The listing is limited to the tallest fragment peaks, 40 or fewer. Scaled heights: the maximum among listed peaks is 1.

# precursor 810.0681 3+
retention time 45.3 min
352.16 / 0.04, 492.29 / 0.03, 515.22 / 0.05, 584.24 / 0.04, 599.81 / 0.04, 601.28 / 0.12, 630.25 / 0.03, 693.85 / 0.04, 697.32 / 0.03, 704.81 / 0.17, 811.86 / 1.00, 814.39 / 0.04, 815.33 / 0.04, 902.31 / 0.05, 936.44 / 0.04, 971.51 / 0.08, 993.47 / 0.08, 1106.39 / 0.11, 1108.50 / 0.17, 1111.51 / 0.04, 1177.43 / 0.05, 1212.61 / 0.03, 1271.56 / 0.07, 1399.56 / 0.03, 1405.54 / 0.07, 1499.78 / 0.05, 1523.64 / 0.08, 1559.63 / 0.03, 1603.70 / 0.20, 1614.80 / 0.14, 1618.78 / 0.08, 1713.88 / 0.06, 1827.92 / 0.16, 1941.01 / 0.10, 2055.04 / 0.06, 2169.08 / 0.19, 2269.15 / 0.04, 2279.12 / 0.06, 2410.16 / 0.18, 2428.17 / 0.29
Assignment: C(+57.02)VNNLNVDISTPDSQHVYKPK
Confidence: fairly high, 90%
PTMs: carbamidomethylation on C1
Elemental formula: C104H166N30O35S
Calculated monoisotopic mass: 2427.1853 Da
Precursor mass error: -1.1 ppm
Share of listed intensity explained: 33%
Cleavages seen: 9 of 20
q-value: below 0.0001
Observed mass: 2427.182 Da
Order not fixed by the main ion series: C1-V2, S10-T11, P12-K21
Identified fragments:
584.24: b5-17
599.81: y10(2+)
601.28: b5
693.85: y12(2+)
697.32: b6-18
814.39: b7
1111.51: b10-18
1499.78: y13
1614.80: y14
1713.88: y15
1827.92: y16
1941.01: y17
2055.04: y18
2169.08: y19
2428.17: precursor

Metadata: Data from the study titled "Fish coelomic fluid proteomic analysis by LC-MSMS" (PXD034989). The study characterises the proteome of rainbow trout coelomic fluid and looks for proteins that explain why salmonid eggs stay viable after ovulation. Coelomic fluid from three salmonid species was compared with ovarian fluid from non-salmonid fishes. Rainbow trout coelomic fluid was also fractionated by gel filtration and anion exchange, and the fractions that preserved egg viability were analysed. For digestion, trypsin was used. The instrument was timsTOF Pro.